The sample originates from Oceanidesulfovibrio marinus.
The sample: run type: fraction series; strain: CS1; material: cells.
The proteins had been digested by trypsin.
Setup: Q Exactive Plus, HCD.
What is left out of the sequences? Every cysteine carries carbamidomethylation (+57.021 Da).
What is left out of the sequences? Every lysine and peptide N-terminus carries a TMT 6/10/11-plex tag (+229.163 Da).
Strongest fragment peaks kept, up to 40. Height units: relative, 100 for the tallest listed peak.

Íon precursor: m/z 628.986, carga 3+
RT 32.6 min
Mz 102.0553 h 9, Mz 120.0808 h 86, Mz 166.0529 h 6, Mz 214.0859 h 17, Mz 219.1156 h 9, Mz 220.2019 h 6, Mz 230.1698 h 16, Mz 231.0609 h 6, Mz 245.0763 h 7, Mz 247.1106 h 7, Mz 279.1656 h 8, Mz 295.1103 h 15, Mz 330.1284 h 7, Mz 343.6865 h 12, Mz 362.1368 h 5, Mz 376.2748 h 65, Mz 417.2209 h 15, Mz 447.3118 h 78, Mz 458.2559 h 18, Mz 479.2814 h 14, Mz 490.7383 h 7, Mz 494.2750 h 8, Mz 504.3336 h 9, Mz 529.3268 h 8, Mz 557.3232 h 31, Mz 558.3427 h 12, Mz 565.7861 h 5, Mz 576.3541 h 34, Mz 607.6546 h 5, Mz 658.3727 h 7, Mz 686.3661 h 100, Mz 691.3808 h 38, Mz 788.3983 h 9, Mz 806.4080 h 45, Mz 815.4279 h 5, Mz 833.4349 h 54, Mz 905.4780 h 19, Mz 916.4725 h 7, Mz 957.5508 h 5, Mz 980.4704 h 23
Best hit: NNVEFM[Oxidation]VDDEAK
Certainty: 0.99
Mods: oxidation on M6
Monoisotopic mass: 1883.9341 Da
Share of listed intensity explained: 87%
Bonds covered: 10 of 11
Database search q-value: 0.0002
From protein: Dissimilatory-type sulfite reductase subunit beta (dsrB, A0A6P1ZKV4)
Order not fixed by the main ion series: N1-N2
Interpreted peaks: 376.2748 -> y1, 447.3118 -> y2, 576.3541 -> y3, 691.3808 -> y4, 806.4080 -> y5, 905.4780 -> y6, 458.2559 -> b2, 557.3232 -> b3, 686.3661 -> b4, 833.4349 -> b5, 980.4704 -> b6, 558.3427 -> y3-H2O, 788.3983 -> y5-H2O, 815.4279 -> b5-H2O, 916.4725 -> b6-CH4SO, 529.3268 -> a3, 658.3727 -> a4, 607.6546 -> precursor-CH4SO^3+, 219.1156 -> internal-M[Oxidation]V-CO, 231.0609 -> internal-DD, 245.0763 -> internal-DE, 247.1106 -> internal-M[Oxidation]V, 295.1103 -> internal-FM[Oxidation], 330.1284 -> internal-VDD, 362.1368 -> internal-M[Oxidation]VD, 102.0553 -> immonium E, 120.0808 -> immonium F, 230.1698 -> intact tag